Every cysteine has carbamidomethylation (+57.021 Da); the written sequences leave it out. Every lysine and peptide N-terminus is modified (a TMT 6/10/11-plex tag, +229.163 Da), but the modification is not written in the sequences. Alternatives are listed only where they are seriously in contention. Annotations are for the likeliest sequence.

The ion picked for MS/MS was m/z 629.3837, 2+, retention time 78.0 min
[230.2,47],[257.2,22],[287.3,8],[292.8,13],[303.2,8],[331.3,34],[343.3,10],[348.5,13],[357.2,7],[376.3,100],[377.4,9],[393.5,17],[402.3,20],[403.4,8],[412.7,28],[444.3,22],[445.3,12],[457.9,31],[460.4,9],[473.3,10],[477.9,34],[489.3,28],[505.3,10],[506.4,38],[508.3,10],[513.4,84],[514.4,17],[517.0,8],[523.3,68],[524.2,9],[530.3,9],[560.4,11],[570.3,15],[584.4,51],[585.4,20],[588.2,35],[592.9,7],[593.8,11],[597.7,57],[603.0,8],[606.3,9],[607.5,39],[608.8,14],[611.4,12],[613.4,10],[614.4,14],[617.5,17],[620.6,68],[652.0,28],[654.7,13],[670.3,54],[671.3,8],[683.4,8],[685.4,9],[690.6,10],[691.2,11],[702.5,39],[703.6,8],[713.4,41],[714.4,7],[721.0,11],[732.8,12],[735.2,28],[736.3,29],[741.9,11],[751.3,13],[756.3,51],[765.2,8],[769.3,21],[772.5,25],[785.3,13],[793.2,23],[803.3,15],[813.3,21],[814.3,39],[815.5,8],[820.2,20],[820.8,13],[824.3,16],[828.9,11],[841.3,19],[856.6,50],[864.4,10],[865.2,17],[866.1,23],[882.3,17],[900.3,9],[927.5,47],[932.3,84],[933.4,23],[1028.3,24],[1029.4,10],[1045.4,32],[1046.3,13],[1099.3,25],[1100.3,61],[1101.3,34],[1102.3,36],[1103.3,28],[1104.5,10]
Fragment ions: {"376.3": "y1", "523.3": "y2", "620.6": "precursor-H2O++", "670.3": "y3", "856.6": "y5", "927.5": "y6", "588.2": "b4", "331.3": "b1", "489.3": "b3", "769.3": "y4", "402.3": "b2", "570.3": "b4-H2O", "505.3": "y2-H2O", "864.4": "b6-H2O", "524.2": "y2 M+1", "377.4": "y1 M+1", "303.2": "a1", "671.3": "y3 M+1", "403.4": "b2 M+1"}
Sequence: TASVFFK (almost certain)
Molecular formula: C55[13C]8H98N10[15N]2O14
Calculated mass: 1256.7535 Da
Source protein: Proton-coupled zinc antiporter SLC30A9, mitochondrial (SLC30A9, Q6PML9)
Species: Homo sapiens

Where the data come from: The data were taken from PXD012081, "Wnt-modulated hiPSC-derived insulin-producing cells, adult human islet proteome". The sample derives from Homo sapiens. The sample: run type: fraction series; material: hiPSC-derived pancreatic endocrine cells and adult pancreatic islets (mixed in TMT pool); extract: basic pH reversed-phase peptide fraction. Digestion protease: trypsin. The fragmentation method was CID, and the measurements were made on Orbitrap Fusion. Fragment masses are of low resolution, good to about 0.5 m/z.